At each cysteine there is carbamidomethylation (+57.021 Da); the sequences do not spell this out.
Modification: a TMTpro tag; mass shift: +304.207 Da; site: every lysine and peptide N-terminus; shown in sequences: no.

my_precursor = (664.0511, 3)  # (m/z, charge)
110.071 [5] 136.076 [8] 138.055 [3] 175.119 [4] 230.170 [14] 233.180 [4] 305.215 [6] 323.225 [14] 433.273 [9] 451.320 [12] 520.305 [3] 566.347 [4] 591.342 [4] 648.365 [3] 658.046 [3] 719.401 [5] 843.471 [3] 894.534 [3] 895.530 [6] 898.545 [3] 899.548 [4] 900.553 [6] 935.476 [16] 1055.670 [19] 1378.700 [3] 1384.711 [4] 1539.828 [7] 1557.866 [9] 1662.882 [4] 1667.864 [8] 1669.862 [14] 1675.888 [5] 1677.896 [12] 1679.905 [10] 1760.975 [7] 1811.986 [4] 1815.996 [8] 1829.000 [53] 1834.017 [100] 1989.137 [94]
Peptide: QSAGATN(+0.98)GKDK
Assignment confidence: 99%
Modifications: deamidation on N7 | Elemental formula: C66[13C]21H147N17[15N]6O28 | Monoisotopic mass: 1989.1313 Da | Precursor error: +0.1 ppm | Intensity explained: 20% | Backbone bonds with an ion: 8 of 10 | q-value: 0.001 | Protein's organism: Rattus norvegicus | Observed mass: 1989.131 Da
Identified fragments: tag ion = 305.215 | b(1)+ = 433.273 | y(1)+ = 451.320 | b(2)+ = 520.305 | y(2)+ = 566.347 | b(3)+ = 591.342 | b(4)+ = 648.365 | p-H2O+++ = 658.046 | b(5)+ = 719.401 | b(7)+ = 935.476 | y(4)+ = 1055.670 | b(10)+ = 1539.828 | y(10)+ = 1557.866

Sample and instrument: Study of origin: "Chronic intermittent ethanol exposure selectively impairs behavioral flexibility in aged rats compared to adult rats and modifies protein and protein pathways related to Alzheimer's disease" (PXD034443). The sample material stems from Rattus norvegicus. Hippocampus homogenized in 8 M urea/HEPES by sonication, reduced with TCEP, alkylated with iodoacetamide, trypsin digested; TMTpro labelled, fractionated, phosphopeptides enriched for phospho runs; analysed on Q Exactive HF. Conditions of this sample: material: hippocampus; time: young adult (8 weeks old at start); tmt mix: ethanol gavage and water gavage rats; fraction: 3. Proteolysis: trypsin. Spectra from Q Exactive HF.